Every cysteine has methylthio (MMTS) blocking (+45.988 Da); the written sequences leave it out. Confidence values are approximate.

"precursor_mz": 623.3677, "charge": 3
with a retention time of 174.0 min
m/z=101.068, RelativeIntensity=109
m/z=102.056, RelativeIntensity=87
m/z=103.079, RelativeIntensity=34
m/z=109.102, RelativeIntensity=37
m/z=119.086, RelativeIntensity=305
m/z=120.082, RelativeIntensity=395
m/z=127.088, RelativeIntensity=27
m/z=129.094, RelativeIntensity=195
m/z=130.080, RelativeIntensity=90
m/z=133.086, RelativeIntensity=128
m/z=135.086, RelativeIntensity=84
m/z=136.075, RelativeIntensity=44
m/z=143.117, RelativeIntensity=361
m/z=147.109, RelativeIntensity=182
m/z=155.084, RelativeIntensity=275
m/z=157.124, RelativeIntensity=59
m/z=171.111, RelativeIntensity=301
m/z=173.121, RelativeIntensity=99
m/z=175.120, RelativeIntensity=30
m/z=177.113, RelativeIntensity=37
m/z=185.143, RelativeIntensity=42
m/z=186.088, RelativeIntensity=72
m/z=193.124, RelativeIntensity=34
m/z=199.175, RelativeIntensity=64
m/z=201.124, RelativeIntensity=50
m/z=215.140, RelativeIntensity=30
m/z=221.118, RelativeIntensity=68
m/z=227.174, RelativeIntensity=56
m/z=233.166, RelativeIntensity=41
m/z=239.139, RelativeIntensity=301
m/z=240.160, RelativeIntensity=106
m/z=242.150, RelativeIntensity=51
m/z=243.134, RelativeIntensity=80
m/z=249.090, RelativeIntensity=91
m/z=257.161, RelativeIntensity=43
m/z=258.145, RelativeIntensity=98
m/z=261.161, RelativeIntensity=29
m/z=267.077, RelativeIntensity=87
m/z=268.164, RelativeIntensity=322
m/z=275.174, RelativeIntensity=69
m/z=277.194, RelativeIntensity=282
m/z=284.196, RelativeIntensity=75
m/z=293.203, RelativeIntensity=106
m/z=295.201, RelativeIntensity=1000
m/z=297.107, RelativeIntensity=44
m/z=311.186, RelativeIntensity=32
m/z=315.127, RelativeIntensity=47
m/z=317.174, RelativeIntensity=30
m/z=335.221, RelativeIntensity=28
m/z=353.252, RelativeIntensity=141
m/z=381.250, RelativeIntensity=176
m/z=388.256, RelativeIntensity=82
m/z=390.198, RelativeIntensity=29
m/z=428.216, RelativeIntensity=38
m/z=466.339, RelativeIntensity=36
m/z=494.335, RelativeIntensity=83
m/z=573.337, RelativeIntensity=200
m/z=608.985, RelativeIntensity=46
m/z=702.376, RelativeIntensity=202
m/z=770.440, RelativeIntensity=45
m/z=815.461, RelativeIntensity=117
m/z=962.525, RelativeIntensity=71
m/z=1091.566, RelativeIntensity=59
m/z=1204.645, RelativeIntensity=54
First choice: GIIPGIILEFLEGQLQK (confidence 0.98)
Modified residues: none; Elemental formula: C88H146N20O24; Calculated monoisotopic mass: 1867.0819 Da; Matched intensity: 40%; Observed mass: 1867.081 Da
Ion assignments: immonium E 102.06, immonium F 120.08, a2 143.12, b2 171.11, y2-H2O 257.16, y2-NH3 258.15, internal IPG 268.16, y2 275.17, b3 284.20, internal EGQ 315.13, a4 353.25, b4 381.25, y3 388.26, internal LEGQ 428.22, internal PGIIL 494.34, y5 573.34, y6 702.38, y7 815.46, y8 962.53, y9 1091.57, y10 1204.65

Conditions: Derived from Solanum tuberosum. Sample details: material: tuber tissue. Proteolysis: trypsin. Instrument | Q Exactive.